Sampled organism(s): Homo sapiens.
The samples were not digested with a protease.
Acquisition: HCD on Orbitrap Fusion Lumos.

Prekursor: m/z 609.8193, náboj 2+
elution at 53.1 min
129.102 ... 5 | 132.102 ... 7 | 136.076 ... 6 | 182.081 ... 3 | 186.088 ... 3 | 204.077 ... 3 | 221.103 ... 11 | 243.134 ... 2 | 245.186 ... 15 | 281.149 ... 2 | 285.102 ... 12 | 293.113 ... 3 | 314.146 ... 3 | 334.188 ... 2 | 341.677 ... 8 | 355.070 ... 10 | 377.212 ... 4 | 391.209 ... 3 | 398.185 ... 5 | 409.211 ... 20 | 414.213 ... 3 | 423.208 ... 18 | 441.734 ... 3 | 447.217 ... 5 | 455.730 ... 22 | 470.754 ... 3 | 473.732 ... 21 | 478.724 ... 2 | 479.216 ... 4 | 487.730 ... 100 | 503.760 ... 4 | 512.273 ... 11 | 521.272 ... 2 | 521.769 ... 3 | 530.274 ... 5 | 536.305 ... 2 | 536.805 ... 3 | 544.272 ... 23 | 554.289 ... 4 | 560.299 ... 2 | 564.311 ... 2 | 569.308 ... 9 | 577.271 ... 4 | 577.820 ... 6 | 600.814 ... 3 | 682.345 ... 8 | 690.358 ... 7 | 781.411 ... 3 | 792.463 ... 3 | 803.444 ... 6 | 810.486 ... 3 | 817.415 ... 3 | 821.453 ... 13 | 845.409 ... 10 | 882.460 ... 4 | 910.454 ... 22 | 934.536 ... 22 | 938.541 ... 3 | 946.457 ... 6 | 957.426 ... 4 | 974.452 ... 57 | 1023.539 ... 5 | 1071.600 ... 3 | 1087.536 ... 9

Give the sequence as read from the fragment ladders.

The precursor at m/z 609.8193, charge 2+, has a neutral mass of 1217.624 Da.

y ions: C-terminus first, starting mass water plus a proton (19.018):
y1 132.102: +113.084 = L/I
y2 245.186: +113.084 = L/I
y? 821.453: +576.267 = a gap, not read here
y? 934.536: +113.083 = L/I
y? 1071.600: +137.064 = H
Delta (MH+ - last y): 147.03 = M(+15.99)

b ions read from the N-terminal end; the starting point is a proton (1.007):
b2 285.102: +284.095 = a gap, perhaps H + M(+15.99)
b3 398.185: +113.083 = L/I
b4 554.289: +156.104 = R
b5 682.345: +128.056 = Q
b6 845.409: +163.064 = Y
b7 974.452: +129.043 = E
b8 1087.536: +113.084 = L/I
Last b ion to MH+ minus water: 113.08 = L/I

Peptide matched to the spectrum: M(+15.99)HLRQYELL, computed mass 1217.623 Da. These steps cannot tell L from I.

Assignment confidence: 0.99
What each peak is:
mz,ion
132.102,y1
136.076,imm(Y)
221.103,b2-CH4SO
243.134,internal EL
245.186,y2
285.102,b2
293.113,internal YE
334.188,b3-CH4SO
341.677,b5^2+
398.185,b3
423.208,b6^2+
478.724,b7-H2O^2+
479.216,b7-NH3^2+
487.730,b7^2+
536.305,y8^2+
544.272,b8^2+
554.289,b4
577.271,internal RQYE
577.820,parent-CH4SO^2+
600.814,parent-H2O^2+
682.345,b5
781.411,b6-CH4SO
803.444,y6-H2O
817.415,a6
821.453,y6
845.409,b6
910.454,b7-CH4SO
934.536,y7
946.457,a7
957.426,b7-NH3
974.452,b7
1023.539,b8-CH4SO
1071.600,y8
1087.536,b8